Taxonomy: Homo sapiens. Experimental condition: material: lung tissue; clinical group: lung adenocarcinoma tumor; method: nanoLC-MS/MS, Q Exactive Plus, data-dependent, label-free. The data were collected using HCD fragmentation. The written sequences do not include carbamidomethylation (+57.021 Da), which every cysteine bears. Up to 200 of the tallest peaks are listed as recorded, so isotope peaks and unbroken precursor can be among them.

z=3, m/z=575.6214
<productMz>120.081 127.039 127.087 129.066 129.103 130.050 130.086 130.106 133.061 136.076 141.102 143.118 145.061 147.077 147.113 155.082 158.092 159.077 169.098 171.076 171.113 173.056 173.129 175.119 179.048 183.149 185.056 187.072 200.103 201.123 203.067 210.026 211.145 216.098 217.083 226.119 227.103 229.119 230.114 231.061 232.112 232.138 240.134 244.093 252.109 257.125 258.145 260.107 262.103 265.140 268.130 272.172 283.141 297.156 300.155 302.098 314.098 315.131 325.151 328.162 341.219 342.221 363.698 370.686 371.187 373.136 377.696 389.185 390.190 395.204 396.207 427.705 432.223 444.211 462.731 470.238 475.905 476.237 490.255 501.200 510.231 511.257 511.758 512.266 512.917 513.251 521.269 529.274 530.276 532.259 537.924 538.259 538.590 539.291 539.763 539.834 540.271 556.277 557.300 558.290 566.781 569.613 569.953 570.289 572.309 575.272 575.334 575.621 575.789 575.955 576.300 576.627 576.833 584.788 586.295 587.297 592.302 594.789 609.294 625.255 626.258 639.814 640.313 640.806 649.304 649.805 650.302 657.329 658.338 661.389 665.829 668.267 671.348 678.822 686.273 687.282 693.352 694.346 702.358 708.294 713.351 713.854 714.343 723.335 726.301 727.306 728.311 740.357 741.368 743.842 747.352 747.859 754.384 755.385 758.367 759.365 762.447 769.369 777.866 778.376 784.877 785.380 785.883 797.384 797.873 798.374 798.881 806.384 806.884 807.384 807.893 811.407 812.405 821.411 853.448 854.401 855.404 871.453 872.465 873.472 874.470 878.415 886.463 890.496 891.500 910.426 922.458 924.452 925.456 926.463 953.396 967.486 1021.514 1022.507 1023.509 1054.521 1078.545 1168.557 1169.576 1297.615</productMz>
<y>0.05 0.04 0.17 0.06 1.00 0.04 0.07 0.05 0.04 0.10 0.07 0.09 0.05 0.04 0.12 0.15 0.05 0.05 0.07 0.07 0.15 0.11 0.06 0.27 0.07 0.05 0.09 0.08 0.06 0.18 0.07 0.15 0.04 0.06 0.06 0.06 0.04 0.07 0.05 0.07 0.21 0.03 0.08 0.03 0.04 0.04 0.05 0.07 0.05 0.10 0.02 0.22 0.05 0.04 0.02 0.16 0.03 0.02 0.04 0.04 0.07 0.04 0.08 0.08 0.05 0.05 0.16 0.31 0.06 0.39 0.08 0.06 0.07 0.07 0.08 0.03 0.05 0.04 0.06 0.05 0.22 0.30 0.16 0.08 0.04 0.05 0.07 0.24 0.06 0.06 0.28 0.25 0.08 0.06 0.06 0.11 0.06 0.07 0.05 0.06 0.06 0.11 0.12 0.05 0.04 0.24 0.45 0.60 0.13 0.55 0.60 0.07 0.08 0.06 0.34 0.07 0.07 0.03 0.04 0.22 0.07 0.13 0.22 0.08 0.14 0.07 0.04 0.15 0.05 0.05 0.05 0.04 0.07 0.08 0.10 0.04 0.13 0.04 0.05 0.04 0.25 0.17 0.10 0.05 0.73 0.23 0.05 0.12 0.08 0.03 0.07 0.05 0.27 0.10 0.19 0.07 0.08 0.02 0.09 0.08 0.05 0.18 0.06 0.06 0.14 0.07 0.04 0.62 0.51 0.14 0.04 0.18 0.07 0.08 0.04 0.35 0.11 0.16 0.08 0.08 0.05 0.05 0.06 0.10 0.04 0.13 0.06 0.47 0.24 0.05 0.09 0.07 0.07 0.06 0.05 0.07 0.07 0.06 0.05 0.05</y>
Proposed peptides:
1. IGEKENSLKTDDYGR, 99%
Molecular formula: C72H117N21O28 | Theoretical neutral mass: 1723.8377 Da | From protein: Spectrin alpha chain, non-erythrocytic 1 (SPTAN1, Q13813) | Neutral mass: 1723.842 Da
Assigned peaks: 136.076 is immonium Y | 143.118 is a2 | 158.092 is y1-NH3 | 171.113 is b2 | 175.119 is y1 | 232.138 is y2 | 300.155 is b3 | 370.686 is b7-H2O^2 | 371.187 is b7-H2O^2 13C | 395.204 is y3 | 396.207 is y3 13C | 427.705 is y7^2 | 444.211 is int GEKE | 475.905 is y12^3 | 476.237 is y12^3 13C | 510.231 is y4 | 537.924 is y14^3 | 538.259 is y14^3 13C | 538.590 is y14^3 13C2 | 539.291 is b5-H2O | 540.271 is b5-NH3 | 557.300 is b5 | 569.613 is prec-H2O^3 | 575.621 is prec^3 | 575.955 is prec^3 13C | 584.788 is y10^2 | 625.255 is y5 | 626.258 is y5 13C | 649.304 is y11^2 | 649.805 is y11^2 13C | 650.302 is y11^2 13C2 | 665.829 is b12^2 | 708.294 is y6-H2O | 713.351 is y12^2 | 713.854 is y12^2 13C | 726.301 is y6 | 727.306 is y6 13C | 728.311 is y6 13C2 | 740.357 is b7-H2O | 747.352 is b13^2 | 747.859 is b13^2 13C | 758.367 is b7 | 759.365 is b7 13C | 769.369 is y13-NH3^2 | 777.866 is y13^2 | 797.384 is y14-H2O^2 | 797.873 is y14-NH3^2 | 798.374 is y14-NH3^2 13C | 798.881 is y14-NH3^2 13C2 | 806.384 is y14^2 | 806.884 is y14^2 13C | 807.384 is y14^2 13C2 | 853.448 is b8-H2O | 854.401 is y7 | 855.404 is y7 13C | 871.453 is b8 | 967.486 is y8 | 1054.521 is y9 | 1168.557 is y10 | 1297.615 is y11